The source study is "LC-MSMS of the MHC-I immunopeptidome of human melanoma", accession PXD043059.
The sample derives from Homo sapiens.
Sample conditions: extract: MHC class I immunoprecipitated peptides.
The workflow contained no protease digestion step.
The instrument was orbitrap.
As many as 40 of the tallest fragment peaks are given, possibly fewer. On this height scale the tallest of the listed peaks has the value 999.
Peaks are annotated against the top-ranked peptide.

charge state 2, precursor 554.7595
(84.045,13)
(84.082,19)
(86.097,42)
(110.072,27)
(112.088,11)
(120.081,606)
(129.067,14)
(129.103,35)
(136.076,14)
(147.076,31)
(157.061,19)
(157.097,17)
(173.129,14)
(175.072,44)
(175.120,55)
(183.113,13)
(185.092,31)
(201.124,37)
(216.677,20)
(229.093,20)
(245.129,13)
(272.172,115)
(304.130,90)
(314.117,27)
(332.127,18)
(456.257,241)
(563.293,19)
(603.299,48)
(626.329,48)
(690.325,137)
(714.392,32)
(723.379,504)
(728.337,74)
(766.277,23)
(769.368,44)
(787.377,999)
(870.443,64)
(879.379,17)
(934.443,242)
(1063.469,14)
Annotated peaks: y1 +R = 175.12, y2 +P = 272.17, y4 +PS = 456.26, y6 +SM(+15.99) = 690.33, y7 +P = 787.38, y8 +F = 934.44, b2 +SS = 175.07, y6-CH4SO = 626.33, y7-CH4SO = 723.38, y7-H2O = 769.37, y8-CH4SO = 870.44, b2-H2O = 157.06, b3-H2O = 304.13, a2 = 147.08, internal PS-CO = 157.10, internal PS = 185.09, internal FP = 245.13, internal PSM(+15.99)-H2O = 314.12, internal PSM(+15.99) = 332.13, imm R-NH3 = 112.09, imm F = 120.08
Putative peptide: SSFPSM(+15.99)PSPR
How sure: 99%
Mods: oxidation on M6; Backbone bonds with an ion: 6 of 9